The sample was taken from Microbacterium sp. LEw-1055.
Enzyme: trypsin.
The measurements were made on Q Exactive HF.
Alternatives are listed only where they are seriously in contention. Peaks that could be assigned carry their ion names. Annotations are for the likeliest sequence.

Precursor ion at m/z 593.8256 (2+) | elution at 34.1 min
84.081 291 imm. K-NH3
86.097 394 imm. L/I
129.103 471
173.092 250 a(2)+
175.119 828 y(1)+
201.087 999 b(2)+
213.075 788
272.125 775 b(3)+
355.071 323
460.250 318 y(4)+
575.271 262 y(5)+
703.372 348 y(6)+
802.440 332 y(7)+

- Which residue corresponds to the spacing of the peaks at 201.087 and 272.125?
  Delta = 71.038; match: alanine (A) (residue mass 71.037).

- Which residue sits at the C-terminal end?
  The residue is arginine (R).

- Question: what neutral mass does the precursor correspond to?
  1185.637 Da; that is (m/z − 1.00728) times 2.

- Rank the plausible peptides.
  #1 AEALVKDAVDR [0.99]